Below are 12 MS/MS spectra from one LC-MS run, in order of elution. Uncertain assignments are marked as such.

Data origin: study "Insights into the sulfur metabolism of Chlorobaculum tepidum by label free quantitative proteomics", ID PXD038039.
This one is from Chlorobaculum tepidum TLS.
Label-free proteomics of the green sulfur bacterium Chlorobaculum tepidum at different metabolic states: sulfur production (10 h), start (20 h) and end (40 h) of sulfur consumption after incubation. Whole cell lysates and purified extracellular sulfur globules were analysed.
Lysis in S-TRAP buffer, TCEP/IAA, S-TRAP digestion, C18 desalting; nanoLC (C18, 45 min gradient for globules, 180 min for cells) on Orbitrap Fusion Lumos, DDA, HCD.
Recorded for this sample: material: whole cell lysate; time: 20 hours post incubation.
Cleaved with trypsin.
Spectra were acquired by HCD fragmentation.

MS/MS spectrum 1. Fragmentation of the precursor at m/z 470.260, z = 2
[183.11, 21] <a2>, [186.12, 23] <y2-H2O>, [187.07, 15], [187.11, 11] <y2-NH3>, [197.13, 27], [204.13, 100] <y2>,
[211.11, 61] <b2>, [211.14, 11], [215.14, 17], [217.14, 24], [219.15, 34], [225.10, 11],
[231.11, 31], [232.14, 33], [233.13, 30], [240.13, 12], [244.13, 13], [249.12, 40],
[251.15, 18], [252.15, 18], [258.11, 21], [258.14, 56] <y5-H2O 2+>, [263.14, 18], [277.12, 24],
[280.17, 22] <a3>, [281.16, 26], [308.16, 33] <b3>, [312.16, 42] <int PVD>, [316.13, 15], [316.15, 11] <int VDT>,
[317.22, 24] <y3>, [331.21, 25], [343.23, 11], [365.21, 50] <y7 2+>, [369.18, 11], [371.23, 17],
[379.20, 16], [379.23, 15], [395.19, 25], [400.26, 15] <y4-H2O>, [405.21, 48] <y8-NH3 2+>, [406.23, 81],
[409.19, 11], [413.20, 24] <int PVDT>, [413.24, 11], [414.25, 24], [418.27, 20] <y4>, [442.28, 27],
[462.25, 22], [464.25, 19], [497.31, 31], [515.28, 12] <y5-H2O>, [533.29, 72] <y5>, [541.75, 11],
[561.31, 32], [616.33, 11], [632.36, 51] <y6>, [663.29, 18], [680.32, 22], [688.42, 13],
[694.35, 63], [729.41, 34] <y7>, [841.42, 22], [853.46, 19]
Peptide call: LN[-17.0265]PVDTIGK, probability 75%
Precursor neutral mass: 938.505 Da

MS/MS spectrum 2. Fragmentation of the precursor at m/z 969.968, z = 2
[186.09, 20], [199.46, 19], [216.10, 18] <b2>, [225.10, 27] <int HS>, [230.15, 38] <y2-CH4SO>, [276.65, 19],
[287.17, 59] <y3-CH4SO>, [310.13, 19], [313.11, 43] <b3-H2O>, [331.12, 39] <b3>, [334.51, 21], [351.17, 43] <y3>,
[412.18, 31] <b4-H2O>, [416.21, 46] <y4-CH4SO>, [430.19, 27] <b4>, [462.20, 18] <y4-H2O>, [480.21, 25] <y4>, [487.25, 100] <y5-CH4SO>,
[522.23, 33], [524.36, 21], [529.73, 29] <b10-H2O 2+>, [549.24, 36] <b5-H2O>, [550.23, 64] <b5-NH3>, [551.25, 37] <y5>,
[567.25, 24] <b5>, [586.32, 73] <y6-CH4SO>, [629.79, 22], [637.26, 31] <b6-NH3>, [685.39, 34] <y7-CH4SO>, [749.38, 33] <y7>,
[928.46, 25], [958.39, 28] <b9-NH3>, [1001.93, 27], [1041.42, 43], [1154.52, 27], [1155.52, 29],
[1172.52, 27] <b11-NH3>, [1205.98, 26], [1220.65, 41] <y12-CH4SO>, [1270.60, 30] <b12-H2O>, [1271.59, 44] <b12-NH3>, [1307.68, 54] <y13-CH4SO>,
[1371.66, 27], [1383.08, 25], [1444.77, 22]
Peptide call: QSDVHSGTYTIVVAEGM[+15.9949]K with an M+1 precursor, probability 90%
Mods: oxidation on M17; Molecular formula: C82H132N22O30S; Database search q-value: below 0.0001; Precursor neutral mass: 1937.921 Da (M+1 peak)

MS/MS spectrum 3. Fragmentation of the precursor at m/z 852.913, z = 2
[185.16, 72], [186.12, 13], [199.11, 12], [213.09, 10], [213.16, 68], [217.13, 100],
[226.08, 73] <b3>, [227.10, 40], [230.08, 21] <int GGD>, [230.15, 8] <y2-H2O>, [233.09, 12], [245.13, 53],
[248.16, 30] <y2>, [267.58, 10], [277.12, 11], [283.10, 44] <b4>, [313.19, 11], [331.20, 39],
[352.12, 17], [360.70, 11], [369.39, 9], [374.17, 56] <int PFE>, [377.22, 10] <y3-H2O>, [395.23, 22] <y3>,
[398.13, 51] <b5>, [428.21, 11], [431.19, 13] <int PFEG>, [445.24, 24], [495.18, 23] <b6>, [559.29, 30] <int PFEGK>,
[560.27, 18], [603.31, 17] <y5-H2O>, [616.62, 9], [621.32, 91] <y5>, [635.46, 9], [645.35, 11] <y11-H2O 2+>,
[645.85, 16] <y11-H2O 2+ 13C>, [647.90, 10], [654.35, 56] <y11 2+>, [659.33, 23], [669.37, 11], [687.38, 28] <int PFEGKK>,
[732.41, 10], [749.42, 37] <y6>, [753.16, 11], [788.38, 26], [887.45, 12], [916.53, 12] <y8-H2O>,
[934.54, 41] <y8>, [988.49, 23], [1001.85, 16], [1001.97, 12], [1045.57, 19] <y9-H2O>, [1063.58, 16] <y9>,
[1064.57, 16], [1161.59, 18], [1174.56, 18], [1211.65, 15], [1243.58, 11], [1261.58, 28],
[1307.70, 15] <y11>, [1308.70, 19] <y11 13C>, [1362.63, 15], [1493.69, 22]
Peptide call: AN[-17.0265]GGDPFEGKKPEFTK, probability 70%
Precursor neutral mass: 1703.811 Da

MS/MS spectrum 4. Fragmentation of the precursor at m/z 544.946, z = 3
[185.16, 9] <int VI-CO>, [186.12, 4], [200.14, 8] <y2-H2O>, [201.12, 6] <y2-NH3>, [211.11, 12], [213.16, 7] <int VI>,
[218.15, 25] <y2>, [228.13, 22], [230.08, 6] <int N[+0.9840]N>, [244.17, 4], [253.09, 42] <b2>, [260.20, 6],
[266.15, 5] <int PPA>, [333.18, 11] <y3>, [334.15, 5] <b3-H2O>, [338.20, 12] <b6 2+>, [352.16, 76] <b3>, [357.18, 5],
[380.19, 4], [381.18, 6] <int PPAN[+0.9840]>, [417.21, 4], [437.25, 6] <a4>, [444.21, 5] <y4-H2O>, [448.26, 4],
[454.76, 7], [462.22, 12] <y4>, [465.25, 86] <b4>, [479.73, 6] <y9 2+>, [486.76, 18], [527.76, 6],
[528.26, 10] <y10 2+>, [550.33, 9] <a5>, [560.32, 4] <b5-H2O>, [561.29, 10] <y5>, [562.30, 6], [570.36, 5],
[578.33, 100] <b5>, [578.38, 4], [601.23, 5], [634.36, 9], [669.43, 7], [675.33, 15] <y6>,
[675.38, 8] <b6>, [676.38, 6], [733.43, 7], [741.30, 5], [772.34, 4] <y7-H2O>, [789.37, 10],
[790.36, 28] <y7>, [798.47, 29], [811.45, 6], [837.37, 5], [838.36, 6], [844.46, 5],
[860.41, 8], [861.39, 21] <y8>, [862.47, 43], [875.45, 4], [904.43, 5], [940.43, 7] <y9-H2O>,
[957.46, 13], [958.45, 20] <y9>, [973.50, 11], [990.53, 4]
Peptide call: DHVIIPPAN[+0.9840]NVEDAK, probability 90%
Mods: deamidation on N9; Molecular formula: C71H113N19O25; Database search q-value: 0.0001; Precursor neutral mass: 1631.816 Da

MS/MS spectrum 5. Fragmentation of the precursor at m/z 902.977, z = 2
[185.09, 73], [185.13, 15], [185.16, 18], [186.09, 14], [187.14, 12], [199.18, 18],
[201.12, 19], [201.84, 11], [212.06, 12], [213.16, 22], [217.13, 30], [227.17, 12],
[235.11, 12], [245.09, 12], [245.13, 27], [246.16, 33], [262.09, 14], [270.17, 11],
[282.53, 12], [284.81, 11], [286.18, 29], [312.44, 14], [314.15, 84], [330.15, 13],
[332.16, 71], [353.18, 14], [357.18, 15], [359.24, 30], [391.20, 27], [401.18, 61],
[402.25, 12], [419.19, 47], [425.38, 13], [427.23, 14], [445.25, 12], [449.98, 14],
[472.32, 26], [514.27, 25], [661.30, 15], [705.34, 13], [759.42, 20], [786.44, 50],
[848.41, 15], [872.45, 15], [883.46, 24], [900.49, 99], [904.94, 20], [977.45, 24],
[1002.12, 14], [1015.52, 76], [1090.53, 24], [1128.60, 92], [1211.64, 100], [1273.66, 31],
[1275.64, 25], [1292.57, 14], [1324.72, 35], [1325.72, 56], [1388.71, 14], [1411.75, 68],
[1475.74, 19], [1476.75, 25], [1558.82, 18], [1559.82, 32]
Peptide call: no confident match
Precursor neutral mass: 1803.939 Da

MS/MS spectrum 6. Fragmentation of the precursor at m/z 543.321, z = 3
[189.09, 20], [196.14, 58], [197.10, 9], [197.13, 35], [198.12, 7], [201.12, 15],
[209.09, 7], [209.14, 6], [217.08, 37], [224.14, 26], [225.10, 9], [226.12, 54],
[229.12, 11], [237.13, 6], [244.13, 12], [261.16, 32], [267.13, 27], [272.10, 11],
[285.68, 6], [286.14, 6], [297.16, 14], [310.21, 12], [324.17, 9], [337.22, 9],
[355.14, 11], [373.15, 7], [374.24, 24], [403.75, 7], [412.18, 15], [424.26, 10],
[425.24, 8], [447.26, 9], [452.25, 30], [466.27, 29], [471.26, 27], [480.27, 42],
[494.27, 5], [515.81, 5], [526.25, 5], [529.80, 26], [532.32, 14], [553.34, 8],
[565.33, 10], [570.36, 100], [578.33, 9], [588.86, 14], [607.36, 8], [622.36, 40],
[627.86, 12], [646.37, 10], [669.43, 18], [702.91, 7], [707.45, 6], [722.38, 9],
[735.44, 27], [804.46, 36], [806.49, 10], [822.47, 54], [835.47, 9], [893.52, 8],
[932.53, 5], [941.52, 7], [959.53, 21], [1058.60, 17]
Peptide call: unknown
Precursor neutral mass: 1626.941 Da

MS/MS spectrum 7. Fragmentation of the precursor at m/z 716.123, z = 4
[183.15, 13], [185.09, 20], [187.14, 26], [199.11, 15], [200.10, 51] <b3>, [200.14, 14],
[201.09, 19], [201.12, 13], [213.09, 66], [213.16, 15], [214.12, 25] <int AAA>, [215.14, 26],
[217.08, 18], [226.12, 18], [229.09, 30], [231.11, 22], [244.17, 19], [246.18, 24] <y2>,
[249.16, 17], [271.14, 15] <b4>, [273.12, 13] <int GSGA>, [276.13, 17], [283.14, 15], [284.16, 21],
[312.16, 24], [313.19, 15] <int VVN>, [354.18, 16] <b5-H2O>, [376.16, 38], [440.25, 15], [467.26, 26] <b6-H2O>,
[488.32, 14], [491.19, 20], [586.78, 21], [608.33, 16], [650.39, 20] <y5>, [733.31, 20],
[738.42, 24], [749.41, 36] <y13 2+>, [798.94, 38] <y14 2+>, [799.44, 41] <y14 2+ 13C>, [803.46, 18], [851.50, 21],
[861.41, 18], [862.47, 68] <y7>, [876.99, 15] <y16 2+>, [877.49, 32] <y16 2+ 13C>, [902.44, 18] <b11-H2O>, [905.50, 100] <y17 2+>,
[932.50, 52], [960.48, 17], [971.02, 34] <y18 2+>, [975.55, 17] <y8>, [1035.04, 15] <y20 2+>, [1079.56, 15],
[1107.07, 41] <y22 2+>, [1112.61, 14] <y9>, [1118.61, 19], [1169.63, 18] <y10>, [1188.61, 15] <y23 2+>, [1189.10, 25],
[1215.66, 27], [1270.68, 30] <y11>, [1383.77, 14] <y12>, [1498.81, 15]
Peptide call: GAAATLYGSGAMGGVVNITGHLPDKFEVK with an M+1 precursor, probability 99%
Mods: none; Molecular formula: C127H202N34O39S; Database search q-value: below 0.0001; Precursor neutral mass: 2860.463 Da (M+1 peak)

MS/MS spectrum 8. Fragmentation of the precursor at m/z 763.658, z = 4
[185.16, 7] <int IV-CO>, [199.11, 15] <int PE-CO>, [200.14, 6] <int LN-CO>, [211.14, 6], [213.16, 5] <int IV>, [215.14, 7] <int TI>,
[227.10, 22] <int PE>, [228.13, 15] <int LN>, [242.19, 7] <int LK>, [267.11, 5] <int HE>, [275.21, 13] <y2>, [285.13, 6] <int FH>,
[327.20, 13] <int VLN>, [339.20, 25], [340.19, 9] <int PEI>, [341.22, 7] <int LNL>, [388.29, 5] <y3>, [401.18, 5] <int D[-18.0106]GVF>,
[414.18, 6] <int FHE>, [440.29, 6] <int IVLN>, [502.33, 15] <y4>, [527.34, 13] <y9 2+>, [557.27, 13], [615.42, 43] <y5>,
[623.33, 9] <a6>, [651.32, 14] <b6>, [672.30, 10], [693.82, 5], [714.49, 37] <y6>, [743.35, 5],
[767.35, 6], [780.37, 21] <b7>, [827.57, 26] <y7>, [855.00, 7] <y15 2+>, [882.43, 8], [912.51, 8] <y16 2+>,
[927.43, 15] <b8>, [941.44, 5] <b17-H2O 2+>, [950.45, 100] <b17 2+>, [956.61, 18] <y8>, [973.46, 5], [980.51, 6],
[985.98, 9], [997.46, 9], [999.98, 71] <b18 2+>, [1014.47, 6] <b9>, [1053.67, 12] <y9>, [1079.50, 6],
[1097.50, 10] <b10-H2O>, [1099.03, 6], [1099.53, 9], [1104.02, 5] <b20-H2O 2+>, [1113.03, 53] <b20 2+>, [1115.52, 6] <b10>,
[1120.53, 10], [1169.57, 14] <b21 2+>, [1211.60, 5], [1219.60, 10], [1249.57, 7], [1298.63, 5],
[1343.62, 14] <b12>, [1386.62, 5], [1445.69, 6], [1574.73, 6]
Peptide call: ID[-18.0106]GVFHEFSTIDGVREDVPEIVLNLKK, probability 75%; alternatively IDGVFHE[-18.0106]FSTIDGVREDVPEIVLNLKK, probability 10%
The fragments leave the site open.
Precursor neutral mass: 3050.603 Da

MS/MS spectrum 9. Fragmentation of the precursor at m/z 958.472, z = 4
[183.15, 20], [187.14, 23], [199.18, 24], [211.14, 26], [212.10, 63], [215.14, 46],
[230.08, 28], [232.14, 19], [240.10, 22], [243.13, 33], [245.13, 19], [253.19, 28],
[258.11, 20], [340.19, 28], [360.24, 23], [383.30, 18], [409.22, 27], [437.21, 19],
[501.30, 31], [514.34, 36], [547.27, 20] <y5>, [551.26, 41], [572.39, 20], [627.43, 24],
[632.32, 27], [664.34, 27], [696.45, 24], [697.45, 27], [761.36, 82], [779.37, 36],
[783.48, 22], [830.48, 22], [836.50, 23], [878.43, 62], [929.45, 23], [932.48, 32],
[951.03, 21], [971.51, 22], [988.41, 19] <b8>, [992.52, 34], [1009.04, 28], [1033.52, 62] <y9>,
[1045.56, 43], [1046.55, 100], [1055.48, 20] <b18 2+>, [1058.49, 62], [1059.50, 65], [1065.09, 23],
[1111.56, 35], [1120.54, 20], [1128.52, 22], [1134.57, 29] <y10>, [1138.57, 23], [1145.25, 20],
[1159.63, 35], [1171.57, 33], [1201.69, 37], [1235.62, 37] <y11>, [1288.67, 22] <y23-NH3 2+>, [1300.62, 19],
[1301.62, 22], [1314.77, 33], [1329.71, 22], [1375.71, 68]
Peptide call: EM[+15.9949]PAREEEIHN[+0.9840]AKEEGIEFLLLTTPLEFVGDEK, probability 40%; alternatively EM[+15.9949]PAREEEIHNAKEEGIEFLLLTTPLEFVGDEK with an M+1 precursor, probability 10%
Deamidation and a 13C precursor both add about 1 Da.
Precursor neutral mass: 3829.859 Da

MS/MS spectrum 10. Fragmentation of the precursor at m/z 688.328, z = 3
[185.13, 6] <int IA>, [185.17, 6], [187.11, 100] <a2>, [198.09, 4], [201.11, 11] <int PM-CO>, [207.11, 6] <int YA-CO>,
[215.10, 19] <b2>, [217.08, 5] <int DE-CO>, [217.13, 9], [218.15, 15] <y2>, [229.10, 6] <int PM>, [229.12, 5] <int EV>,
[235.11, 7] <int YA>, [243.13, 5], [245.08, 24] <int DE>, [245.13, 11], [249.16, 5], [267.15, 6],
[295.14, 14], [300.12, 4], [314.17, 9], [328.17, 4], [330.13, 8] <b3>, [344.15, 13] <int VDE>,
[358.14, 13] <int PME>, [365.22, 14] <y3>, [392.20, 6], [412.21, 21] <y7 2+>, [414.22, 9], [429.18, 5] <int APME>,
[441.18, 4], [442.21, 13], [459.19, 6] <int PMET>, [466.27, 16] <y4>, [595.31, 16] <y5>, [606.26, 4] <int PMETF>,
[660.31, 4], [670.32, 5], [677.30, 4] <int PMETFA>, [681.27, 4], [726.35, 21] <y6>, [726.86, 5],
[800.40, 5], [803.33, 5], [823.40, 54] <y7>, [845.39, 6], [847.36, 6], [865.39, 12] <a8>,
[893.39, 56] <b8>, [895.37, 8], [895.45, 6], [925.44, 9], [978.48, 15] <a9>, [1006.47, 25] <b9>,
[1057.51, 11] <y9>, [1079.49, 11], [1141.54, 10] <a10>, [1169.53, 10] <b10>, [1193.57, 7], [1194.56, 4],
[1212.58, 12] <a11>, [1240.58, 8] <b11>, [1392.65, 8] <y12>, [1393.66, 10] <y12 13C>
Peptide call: DVDEVIAEIYAPMETFAK and a sodium ion in place of a proton (+21.982 Da), position not fixed by the fragments, probability 90%
Precursor neutral mass: 2061.962 Da

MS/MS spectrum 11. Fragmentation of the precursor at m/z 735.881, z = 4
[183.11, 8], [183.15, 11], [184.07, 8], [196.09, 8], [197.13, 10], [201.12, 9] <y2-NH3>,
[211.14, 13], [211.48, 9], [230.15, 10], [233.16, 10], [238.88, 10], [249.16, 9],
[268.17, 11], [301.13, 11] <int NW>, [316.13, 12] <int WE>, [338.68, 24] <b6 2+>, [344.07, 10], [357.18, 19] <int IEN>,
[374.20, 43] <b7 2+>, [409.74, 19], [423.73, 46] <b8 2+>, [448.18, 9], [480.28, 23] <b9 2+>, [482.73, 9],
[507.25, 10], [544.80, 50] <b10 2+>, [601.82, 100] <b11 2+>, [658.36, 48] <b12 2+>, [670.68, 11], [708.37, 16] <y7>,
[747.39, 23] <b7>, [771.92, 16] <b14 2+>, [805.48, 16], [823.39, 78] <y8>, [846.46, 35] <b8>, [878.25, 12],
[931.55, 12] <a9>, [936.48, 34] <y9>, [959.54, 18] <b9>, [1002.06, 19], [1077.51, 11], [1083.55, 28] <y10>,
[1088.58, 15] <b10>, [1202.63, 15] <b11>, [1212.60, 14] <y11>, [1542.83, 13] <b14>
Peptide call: RPDHVAAVIENLINWEFIN[+0.9840]ANYAAAK, probability 95%
Mods: deamidation on N19; Molecular formula: C134H202N36O39; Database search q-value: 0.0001; Precursor neutral mass: 2939.495 Da

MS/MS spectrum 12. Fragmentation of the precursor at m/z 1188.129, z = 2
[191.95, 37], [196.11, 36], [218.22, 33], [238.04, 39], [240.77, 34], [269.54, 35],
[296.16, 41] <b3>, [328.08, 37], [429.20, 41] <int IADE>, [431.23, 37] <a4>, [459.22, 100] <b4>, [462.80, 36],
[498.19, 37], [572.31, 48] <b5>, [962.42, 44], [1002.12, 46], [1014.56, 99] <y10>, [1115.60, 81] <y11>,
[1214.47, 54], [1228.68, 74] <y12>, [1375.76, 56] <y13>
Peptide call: [-18.0106]-EALYIADEIFLTGTAAEITPVR, probability 40%
Precursor neutral mass: 2374.243 Da